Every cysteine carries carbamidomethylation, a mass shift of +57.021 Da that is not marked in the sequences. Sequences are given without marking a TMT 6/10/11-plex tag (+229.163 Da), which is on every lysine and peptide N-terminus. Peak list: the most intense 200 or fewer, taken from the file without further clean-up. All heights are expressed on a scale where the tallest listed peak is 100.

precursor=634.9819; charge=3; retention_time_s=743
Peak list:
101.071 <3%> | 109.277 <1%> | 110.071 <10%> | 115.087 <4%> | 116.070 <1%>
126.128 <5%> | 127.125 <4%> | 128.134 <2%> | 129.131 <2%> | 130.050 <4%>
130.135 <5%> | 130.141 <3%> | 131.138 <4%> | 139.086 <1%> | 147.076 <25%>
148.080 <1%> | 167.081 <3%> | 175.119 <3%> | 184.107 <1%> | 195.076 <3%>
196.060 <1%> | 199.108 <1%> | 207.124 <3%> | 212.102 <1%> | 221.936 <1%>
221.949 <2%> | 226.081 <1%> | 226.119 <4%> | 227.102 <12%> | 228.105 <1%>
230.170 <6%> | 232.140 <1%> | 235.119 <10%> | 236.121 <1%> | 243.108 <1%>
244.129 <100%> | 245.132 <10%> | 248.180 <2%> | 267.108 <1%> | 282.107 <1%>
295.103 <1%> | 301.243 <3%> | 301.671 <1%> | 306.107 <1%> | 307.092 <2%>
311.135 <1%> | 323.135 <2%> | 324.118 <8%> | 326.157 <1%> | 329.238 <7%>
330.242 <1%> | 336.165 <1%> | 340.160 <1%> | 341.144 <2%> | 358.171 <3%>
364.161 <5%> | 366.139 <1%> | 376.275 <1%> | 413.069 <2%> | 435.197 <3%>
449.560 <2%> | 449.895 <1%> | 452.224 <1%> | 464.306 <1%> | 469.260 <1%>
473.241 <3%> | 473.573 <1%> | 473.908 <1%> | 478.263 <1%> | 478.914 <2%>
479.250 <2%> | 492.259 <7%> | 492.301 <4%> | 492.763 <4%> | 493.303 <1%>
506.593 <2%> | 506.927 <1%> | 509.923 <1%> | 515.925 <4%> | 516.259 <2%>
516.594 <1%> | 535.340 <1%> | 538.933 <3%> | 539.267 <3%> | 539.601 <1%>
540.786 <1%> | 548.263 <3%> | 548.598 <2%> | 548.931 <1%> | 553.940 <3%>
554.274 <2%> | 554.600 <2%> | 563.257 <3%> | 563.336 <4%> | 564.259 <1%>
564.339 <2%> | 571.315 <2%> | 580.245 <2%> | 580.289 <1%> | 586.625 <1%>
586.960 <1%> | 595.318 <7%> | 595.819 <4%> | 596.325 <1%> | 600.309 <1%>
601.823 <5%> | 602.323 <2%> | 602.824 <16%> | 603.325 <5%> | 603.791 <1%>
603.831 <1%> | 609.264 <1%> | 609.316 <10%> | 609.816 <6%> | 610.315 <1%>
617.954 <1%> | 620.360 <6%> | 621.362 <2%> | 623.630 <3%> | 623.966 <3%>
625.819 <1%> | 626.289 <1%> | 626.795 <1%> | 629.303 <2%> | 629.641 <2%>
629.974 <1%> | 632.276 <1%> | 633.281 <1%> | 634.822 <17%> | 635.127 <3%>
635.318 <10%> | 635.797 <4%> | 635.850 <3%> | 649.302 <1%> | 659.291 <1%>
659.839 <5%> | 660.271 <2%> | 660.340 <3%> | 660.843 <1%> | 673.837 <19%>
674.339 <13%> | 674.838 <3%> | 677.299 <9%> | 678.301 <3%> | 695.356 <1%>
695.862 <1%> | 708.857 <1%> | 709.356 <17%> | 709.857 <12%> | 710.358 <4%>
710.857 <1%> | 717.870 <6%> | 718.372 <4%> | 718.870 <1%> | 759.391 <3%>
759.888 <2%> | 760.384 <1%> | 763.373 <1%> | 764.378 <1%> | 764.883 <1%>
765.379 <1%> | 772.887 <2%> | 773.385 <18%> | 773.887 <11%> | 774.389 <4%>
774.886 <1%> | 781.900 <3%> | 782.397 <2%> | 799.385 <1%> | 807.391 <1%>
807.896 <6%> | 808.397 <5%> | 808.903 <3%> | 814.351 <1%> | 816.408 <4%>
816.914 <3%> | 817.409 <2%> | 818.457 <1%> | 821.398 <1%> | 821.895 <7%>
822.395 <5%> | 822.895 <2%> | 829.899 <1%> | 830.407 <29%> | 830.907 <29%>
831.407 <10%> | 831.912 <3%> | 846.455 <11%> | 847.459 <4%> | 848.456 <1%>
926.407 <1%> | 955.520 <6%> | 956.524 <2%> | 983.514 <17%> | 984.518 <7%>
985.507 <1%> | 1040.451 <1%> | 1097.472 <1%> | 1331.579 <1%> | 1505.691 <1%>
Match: VYAGPEHPHEAQNPQ [0.99]
Chemical formula: C81[13C]4H124N23[15N]O26 | Calculated monoisotopic mass: 1901.9223 Da | Explained intensity: 68% | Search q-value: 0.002 | Protein match: Large ribosomal subunit protein uL13 (rplM, A0A6P1ZMX9) | Location: 124-138 | Observed mass: 1901.924 Da
Assignments:
101.071: imm. Q
110.071: imm. H
126.128: reporter ion
127.125: reporter ion
128.134: reporter ion
129.131: reporter ion
130.135: reporter ion
130.141: reporter ion
131.138: reporter ion
147.076: y1
148.080: y1 isotope
184.107: NP-CO internal
207.124: HP-CO internal
212.102: NP internal
226.119: y2-H2O
227.102: y2-NH3
228.105: y2-NH3 isotope
230.170: tag ion
235.119: HP internal
236.121: HP internal isotope
243.108: QN internal
244.129: y2
245.132: y2 isotope
267.108: EH internal
301.243: a1
329.238: b1
330.242: b1 isotope
340.160: y3-H2O
341.144: y3-NH3
358.171: y3
364.161: PEH internal
435.197: PHEA internal
464.306: a2
492.259: b7++
492.301: b2
492.763: b7++ isotope
493.303: b2 isotope
535.340: a3
540.786: b8++
563.257: PHEAQ internal
563.336: b3
564.259: PHEAQ internal isotope
564.339: b3 isotope
600.309: b9-H2O++
609.316: b9++
609.816: b9++ isotope
610.315: b9++ 2nd isotope
620.360: b4
621.362: b4 isotope
629.303: prec-NH3+++
629.641: prec-NH3+++ isotope
629.974: prec-NH3+++ 2nd isotope
673.837: b10++
674.339: b10++ isotope
674.838: b10++ 2nd isotope
677.299: PHEAQN internal
678.301: PHEAQN internal isotope
709.356: b11++
709.857: b11++ isotope
710.358: b11++ 2nd isotope
710.857: b11++ 3rd isotope
764.378: b12-H2O++
764.883: b12-H2O++ isotope
765.379: b12-H2O++ 2nd isotope
773.385: b12++
773.887: b12++ isotope
774.389: b12++ 2nd isotope
774.886: b12++ 3rd isotope
818.457: a6
821.398: b13-H2O++
821.895: b13-NH3++
822.395: b13-NH3++ isotope
822.895: b13-NH3++ 2nd isotope
830.407: b13++
830.907: b13++ isotope
831.407: b13++ 2nd isotope
831.912: b13++ 3rd isotope
846.455: b6
847.459: b6 isotope
848.456: b6 2nd isotope
955.520: a7
956.524: a7 isotope
983.514: b7
984.518: b7 isotope
1040.451: y9-NH3

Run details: The sample is from Oceanidesulfovibrio marinus. Experimental condition: run type: fraction series; strain: CS1; material: cells. The protein sample was treated with trypsin for digestion. Instrument used: Q Exactive Plus. Fragmentation used: HCD.